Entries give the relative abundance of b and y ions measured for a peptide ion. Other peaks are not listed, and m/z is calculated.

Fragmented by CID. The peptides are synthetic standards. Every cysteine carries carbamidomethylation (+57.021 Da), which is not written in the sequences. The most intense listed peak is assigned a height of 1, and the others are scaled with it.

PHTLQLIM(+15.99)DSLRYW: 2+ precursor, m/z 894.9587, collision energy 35
336.167 : 0.02 (b3+), 368.160 : 0.02 (y2+), 402.242 : 0.01 (b7++), 449.251 : 0.03 (b4+),
524.262 : 0.13 (y3+), 533.273 : 0.01 (b9++), 550.266 : 0.01 (y8++), 577.309 : 0.07 (b5+),
633.332 : 0.09 (b11++), 637.346 : 0.04 (y4+), 670.837 : 0.02 (y10++), 690.393 : 0.24 (b6+),
711.382 : 0.39 (b12++), 724.378 : 0.29 (y5+), 727.379 : 0.03 (y11++), 777.903 : 0.03 (y12++),
792.914 : 1.00 (b13++), 803.477 : 0.14 (b7+), 839.405 : 0.13 (y6+), 846.432 : 0.11 (y13++)

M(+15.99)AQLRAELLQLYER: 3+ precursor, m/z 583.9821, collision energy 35
175.119 : 0.08 (y1+), 219.080 : 0.03 (b2+), 234.116 : 0.01 (y3++), 290.658 : 0.01 (y4++),
304.162 : 0.13 (y2+), 308.665 : 0.02 (b5++), 344.184 : 0.03 (b6++), 347.138 : 0.06 (b3+),
354.687 : 0.07 (y5++), 408.705 : 0.22 (b7++), 411.229 : 0.14 (y6++), 460.222 : 0.03 (b4+),
465.247 : 1.00 (b8++), 467.225 : 0.90 (y3+), 521.789 : 0.72 (b9++), 532.293 : 0.01 (y8++),
580.309 : 0.14 (y4+), 616.324 : 0.04 (b5+), 642.361 : 0.68 (b11++), 645.862 : 0.07 (y10++),
687.361 : 0.04 (b6+), 702.404 : 0.19 (y11++), 708.367 : 0.82 (y5+), 723.892 : 0.27 (b12++),
766.433 : 0.41 (y12++), 788.414 : 0.26 (b13++), 801.952 : 0.06 (y13++), 816.403 : 0.19 (b7+),
821.452 : 0.24 (y6+), 929.487 : 0.38 (b8+), 934.536 : 0.08 (y7+), 1042.571 : 0.13 (b9+),
1063.578 : 0.01 (y8+), 1134.615 : 0.01 (y9+), 1170.630 : 0.02 (b10+), 1283.714 : 0.01 (b11+)

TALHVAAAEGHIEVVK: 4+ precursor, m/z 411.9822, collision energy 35
147.113 : 0.01 (y1+), 173.092 : 0.04 (b2+), 173.128 : 0.04 (y3++), 212.121 : 0.01 (b4++),
237.650 : 0.01 (y4++), 242.150 : 0.01 (y6+++), 246.181 : 0.01 (y2+), 261.655 : 0.01 (b5++),
286.176 : 0.01 (b3+), 294.192 : 0.01 (y5++), 297.174 : 0.01 (b6++), 304.171 : 0.01 (y8+++),
327.850 : 0.01 (y9+++), 332.692 : 0.01 (b7++), 345.250 : 0.01 (y3+), 351.529 : 0.01 (y10+++),
353.517 : 0.01 (b11+++), 362.721 : 0.01 (y6++), 368.211 : 0.01 (b8++), 375.208 : 0.01 (y11+++),
391.212 : 0.07 (b12+++), 391.232 : 0.07 (y7++), 423.235 : 0.02 (b4+), 432.732 : 0.01 (b9++),
434.226 : 0.01 (b13+++), 453.917 : 0.07 (y13+++), 455.753 : 0.01 (y8++), 461.243 : 0.01 (b10++),
467.249 : 0.01 (b14+++), 474.292 : 0.01 (y4+), 491.612 : 1.00 (y14+++), 500.272 : 0.01 (b15+++),
522.303 : 0.01 (b5+), 526.790 : 0.06 (y10++), 529.773 : 0.01 (b11++), 562.309 : 0.08 (y11++),
586.315 : 0.01 (b12++), 587.376 : 0.01 (y5+), 593.341 : 0.01 (b6+), 611.843 : 0.08 (y12++),
650.836 : 0.01 (b13++), 664.378 : 0.01 (b7+), 680.373 : 0.01 (y13++), 700.370 : 0.02 (b14++),
724.435 : 0.01 (y6+), 735.415 : 0.01 (b8+), 781.457 : 0.01 (y7+), 864.457 : 0.01 (b9+),
910.499 : 0.01 (y8+), 921.479 : 0.01 (b10+), 981.536 : 0.01 (y9+), 1052.573 : 0.01 (y10+),
1123.611 : 0.01 (y11+)

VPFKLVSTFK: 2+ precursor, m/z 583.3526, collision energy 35
197.128 : 0.11 (b2+), 291.168 : 0.01 (y5++), 294.181 : 0.11 (y2+), 342.726 : 0.01 (b6++),
344.197 : 0.12 (b3+), 347.710 : 0.01 (y6++), 386.242 : 0.01 (b7++), 395.229 : 0.10 (y3+),
436.766 : 0.01 (b8++), 472.292 : 0.17 (b4+), 482.261 : 0.37 (y4+), 510.300 : 0.02 (b9++),
581.329 : 0.01 (y5+), 585.376 : 0.09 (b5+), 684.444 : 0.24 (b6+), 694.413 : 1.00 (y6+),
771.476 : 0.06 (b7+), 822.508 : 0.70 (y7+), 872.524 : 0.10 (b8+), 969.577 : 0.74 (y8+),
1019.592 : 0.19 (b9+), 1066.630 : 0.15 (y9+)

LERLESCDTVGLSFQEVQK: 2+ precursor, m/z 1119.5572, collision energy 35
374.240 : 0.08 (y3+), 399.235 : 0.06 (b3+), 503.282 : 0.06 (y4+), 512.319 : 0.04 (b4+),
518.277 : 0.01 (y9++), 602.287 : 0.03 (b10++), 618.335 : 0.03 (y11++), 630.798 : 0.03 (b11++),
631.341 : 0.09 (y5+), 641.362 : 0.21 (b5+), 687.340 : 0.01 (b12++), 728.394 : 0.06 (b6+),
730.856 : 0.03 (b13++), 778.409 : 0.18 (y6+), 863.901 : 0.06 (y15++), 865.441 : 0.50 (y7+),
868.420 : 0.02 (b15++), 888.424 : 0.07 (b7+), 920.443 : 0.03 (y16++), 978.525 : 0.17 (y8+),
982.475 : 0.05 (b17++), 1003.451 : 1.00 (b8+), 1035.547 : 0.59 (y9+), 1046.504 : 0.07 (b18++),
1063.015 : 0.08 (y18++), 1104.499 : 0.14 (b9+), 1134.615 : 0.04 (y10+), 1203.567 : 0.53 (b10+),
1235.663 : 0.60 (y11+), 1260.589 : 0.15 (b11+), 1350.690 : 0.07 (y12+), 1373.673 : 0.43 (b12+),
1460.705 : 0.12 (b13+), 1510.721 : 0.02 (y13+), 1597.753 : 0.14 (y14+), 1607.773 : 0.10 (b14+),
1726.795 : 0.02 (y15+), 1735.832 : 0.05 (b15+), 1839.879 : 0.01 (y16+), 1864.875 : 0.07 (b16+),
1963.943 : 0.05 (b17+)

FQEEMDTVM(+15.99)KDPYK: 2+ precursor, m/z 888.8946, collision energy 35
276.134 : 0.07 (b2+), 310.176 : 0.06 (y2+), 405.177 : 0.06 (b3+), 407.229 : 0.84 (y3+),
448.731 : 0.01 (y7++), 499.255 : 0.02 (y8++), 522.256 : 0.11 (y4+), 534.219 : 0.07 (b4+),
556.768 : 0.01 (y9++), 622.289 : 0.01 (y10++), 628.270 : 0.01 (b10++), 650.351 : 0.09 (y5+),
665.260 : 0.04 (b5+), 686.810 : 0.09 (y11++), 734.310 : 0.06 (b12++), 751.331 : 0.22 (y12++),
780.287 : 0.14 (b6+), 797.386 : 0.18 (y6+), 815.842 : 0.08 (b13++), 881.335 : 0.05 (b7+),
896.455 : 0.02 (y7+), 980.403 : 0.09 (b8+), 997.502 : 0.34 (y8+), 1112.529 : 0.19 (y9+),
1127.438 : 0.03 (b9+), 1243.570 : 0.16 (y10+), 1255.533 : 0.05 (b10+), 1370.560 : 1.00 (b11+),
1372.612 : 0.34 (y11+), 1467.613 : 0.01 (b12+), 1501.655 : 0.14 (y12+), 1630.676 : 0.04 (b13+)

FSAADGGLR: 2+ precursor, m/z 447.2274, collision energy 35
175.119 : 0.02 (y1+), 201.627 : 0.01 (y4++), 235.108 : 0.35 (b2+), 259.140 : 0.01 (y5++),
288.203 : 0.25 (y2+), 294.659 : 0.01 (y6++), 306.145 : 0.07 (b3+), 330.177 : 0.06 (y7++),
345.224 : 0.05 (y3+), 373.693 : 0.02 (y8++), 377.182 : 0.13 (b4+), 402.246 : 0.23 (y4+),
492.209 : 0.11 (b5+), 517.273 : 0.41 (y5+), 549.230 : 0.01 (b6+), 588.310 : 0.43 (y6+),
606.252 : 0.01 (b7+), 659.347 : 1.00 (y7+), 719.336 : 0.01 (b8+), 746.379 : 0.16 (y8+)

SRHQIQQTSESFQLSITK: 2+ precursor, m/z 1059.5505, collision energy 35
361.245 : 0.05 (y3+), 381.199 : 0.08 (b3+), 448.277 : 0.20 (y4+), 509.258 : 0.12 (b4+),
533.773 : 0.05 (b9++), 561.361 : 0.12 (y5+), 570.301 : 0.07 (y10++), 598.294 : 0.10 (b10++),
622.342 : 0.37 (b5+), 641.810 : 0.11 (b11++), 689.419 : 0.08 (y6+), 715.345 : 0.14 (b12++),
748.883 : 0.05 (y13++), 750.401 : 0.43 (b6+), 779.374 : 1.00 (b13++), 835.916 : 0.78 (b14++),
836.488 : 0.43 (y7+), 869.455 : 0.10 (y15++), 878.459 : 0.57 (b7+), 879.432 : 0.63 (b15++),
923.520 : 0.49 (y8+), 935.974 : 0.57 (b16++), 937.984 : 0.19 (y16++), 979.507 : 0.25 (b8+),
986.498 : 0.88 (b17++), 1052.562 : 0.03 (y9+), 1066.539 : 0.07 (b9+), 1139.594 : 0.28 (y10+),
1195.581 : 0.63 (b10+), 1240.642 : 0.27 (y11+), 1282.613 : 0.26 (b11+), 1368.701 : 0.10 (y12+),
1429.682 : 0.53 (b12+), 1496.759 : 0.17 (y13+), 1557.740 : 0.27 (b13+), 1609.843 : 0.16 (y14+),
1670.824 : 0.53 (b14+), 1737.902 : 0.06 (y15+), 1757.857 : 0.12 (b15+), 1870.941 : 0.13 (b16+),
1874.961 : 0.21 (y16+), 1971.988 : 0.01 (b17+)

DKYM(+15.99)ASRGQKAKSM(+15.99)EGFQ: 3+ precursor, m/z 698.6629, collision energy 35
204.100 : 0.01 (b3++), 244.129 : 0.07 (b2+), 294.145 : 0.05 (y2+), 313.136 : 0.01 (b5++),
351.166 : 0.02 (y3+), 407.193 : 0.08 (b3+), 434.703 : 0.02 (b7++), 457.208 : 0.01 (y8++),
463.213 : 0.01 (b8++), 480.209 : 0.02 (y4+), 521.255 : 0.02 (y9++), 527.243 : 0.05 (b9++),
554.228 : 0.03 (b4+), 585.285 : 0.02 (y10++), 591.290 : 0.16 (b10++), 613.795 : 0.04 (y11++),
625.265 : 0.07 (b5+), 626.809 : 0.09 (b11++), 627.244 : 0.09 (y5+), 690.856 : 0.11 (b12++),
691.846 : 0.02 (y12++), 712.297 : 0.01 (b6+), 714.276 : 0.04 (y6+), 734.372 : 0.02 (b13++),
735.362 : 0.07 (y13++), 770.880 : 0.19 (y14++), 807.890 : 0.12 (b14++), 842.371 : 0.05 (y7+),
844.398 : 0.18 (y15++), 868.398 : 0.03 (b7+), 872.411 : 0.19 (b15++), 900.922 : 0.19 (b16++),
913.408 : 0.11 (y8+), 925.930 : 0.74 (y16++), 974.456 : 1.00 (b17++), 1041.503 : 0.02 (y9+),
1053.478 : 0.03 (b9+), 1169.562 : 0.01 (y10+), 1181.573 : 0.01 (b10+), 1226.583 : 0.01 (y11+),
1252.610 : 0.01 (b11+), 1380.705 : 0.01 (b12+)

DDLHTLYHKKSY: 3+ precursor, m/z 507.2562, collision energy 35
199.108 : 0.01 (y3++), 291.630 : 0.01 (b5++), 331.685 : 0.01 (y5++), 397.208 : 0.13 (y3+),
413.216 : 0.11 (y6++), 429.703 : 0.05 (b7++), 469.758 : 0.90 (y7++), 481.204 : 0.34 (b4+),
498.233 : 0.01 (b8++), 525.303 : 0.34 (y4+), 562.280 : 0.11 (b9++), 582.252 : 0.10 (b5+),
588.812 : 1.00 (y9++), 626.328 : 0.19 (b10++), 645.354 : 0.49 (y10++), 662.362 : 0.26 (y5+),
669.844 : 0.18 (b11++), 695.336 : 0.11 (b6+), 702.867 : 0.04 (y11++), 825.425 : 0.09 (y6+),
858.399 : 0.11 (b7+), 938.509 : 0.05 (y7+), 995.458 : 0.02 (b8+), 1039.557 : 0.04 (y8+),
1123.553 : 0.03 (b9+), 1176.616 : 0.01 (y9+)